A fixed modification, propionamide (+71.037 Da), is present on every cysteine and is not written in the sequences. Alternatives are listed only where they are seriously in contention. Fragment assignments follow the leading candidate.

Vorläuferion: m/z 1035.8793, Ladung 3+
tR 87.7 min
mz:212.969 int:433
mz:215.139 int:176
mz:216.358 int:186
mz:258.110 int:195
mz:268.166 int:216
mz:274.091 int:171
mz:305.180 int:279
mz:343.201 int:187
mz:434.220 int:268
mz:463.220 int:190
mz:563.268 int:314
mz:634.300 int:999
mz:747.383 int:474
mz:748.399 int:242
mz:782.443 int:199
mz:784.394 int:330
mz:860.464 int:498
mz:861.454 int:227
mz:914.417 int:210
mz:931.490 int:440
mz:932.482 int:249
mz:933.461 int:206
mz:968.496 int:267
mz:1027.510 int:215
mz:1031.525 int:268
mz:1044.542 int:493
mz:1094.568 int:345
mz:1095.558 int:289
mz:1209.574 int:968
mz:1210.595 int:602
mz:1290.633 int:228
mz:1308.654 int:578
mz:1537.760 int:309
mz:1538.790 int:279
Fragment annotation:
internal LT: 215.139
b_3: 258.110
internal PAV: 268.166
y_3: 305.180
y_4: 434.220
y_5: 563.268
y_6: 634.300
y_7: 747.383
b_7: 784.394
y_8: 860.464
y_9: 931.490
b_9-NH3: 1027.510
y_20²⁺: 1031.525
b_9: 1044.542
y_10: 1094.568
y_11: 1209.574
y_12-H2O: 1290.633
y_12: 1308.654
y_14: 1537.760
Rank 1: AEGLWNLFLPAVSGLTQVDYALIAEETGK
Probability: 0.90
Modified residues: none
Formula: C143H221N33O44
Precursor error: +2.9 ppm
Share of listed intensity explained: 66%
Cleavages seen: 14 of 28
Source protein: Acyl-CoA dehydrogenase family member 11 (ACAD11, Q0P5G8)
Species: Bos taurus
Precursor neutral mass: 3104.616 Da
Residues whose order the peaks leave open: A1-G3, L4-L7, F8-L9, P10-L15, T16-Q17, T27-K29

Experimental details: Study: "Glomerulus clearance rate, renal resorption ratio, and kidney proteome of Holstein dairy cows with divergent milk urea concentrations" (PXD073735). Organism: Bos taurus. The protein sample was treated with trypsin for digestion. MS used: Q Exactive HF.